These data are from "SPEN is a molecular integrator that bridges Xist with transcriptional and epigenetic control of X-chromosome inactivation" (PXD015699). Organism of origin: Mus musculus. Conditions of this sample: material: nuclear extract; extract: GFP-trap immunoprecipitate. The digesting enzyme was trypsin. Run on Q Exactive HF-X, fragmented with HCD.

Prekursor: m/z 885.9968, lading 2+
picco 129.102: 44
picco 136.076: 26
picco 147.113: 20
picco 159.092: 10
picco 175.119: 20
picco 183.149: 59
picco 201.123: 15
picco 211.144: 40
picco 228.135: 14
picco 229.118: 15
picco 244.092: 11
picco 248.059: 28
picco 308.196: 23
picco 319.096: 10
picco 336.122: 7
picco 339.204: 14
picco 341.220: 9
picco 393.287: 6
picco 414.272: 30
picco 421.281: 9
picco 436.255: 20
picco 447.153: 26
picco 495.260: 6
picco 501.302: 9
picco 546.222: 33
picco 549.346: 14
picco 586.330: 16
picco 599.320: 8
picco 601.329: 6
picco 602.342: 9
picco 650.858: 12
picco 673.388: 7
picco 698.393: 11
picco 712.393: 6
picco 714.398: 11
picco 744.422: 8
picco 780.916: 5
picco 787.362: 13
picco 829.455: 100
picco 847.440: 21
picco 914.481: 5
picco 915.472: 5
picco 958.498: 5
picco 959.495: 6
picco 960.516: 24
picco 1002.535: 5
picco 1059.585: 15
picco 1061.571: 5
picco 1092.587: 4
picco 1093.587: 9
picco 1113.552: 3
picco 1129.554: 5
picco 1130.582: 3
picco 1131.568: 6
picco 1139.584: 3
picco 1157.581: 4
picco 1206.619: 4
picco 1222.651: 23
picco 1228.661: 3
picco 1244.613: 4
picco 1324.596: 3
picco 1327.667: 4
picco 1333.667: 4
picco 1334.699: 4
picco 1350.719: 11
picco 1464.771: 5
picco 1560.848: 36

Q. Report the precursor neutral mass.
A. (m/z − 1.00728) × 2 = 1769.979 Da.

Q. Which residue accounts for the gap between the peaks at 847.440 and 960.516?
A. That is a gap of 113.076, so it matches leucine or isoleucine (L/I) (residue mass 113.084).

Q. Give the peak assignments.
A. 129.102 is y1-H2O; 136.076 is immonium Y; 147.113 is y1; 183.149 is a2; 211.144 is b2; 308.196 is b3; 339.204 is PLQ internal; 393.287 is a4; 414.272 is y4; 421.281 is b4; 436.255 is PPLQ internal; 501.302 is y5; 549.346 is b5; 599.320 is PPLQY internal; 602.342 is y6; 673.388 is y7; 712.393 is b6; 744.422 is y8; 780.916 is y15²⁺; 829.455 is y16²⁺; 847.440 is y9; 960.516 is y10; 1059.585 is y11; 1222.651 is y12; 1333.667 is y13-NH3; 1350.719 is y13; 1560.848 is y15

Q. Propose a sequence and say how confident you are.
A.
1. LPPLQYVLCAATSPAVK (99%)

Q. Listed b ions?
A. b2, b3, b4, b5 and b6.

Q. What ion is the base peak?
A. For m/z 829.455, the assignment is y16²⁺: the last 16 residues (PPLQYVLCAATSPAVK), charge 2+.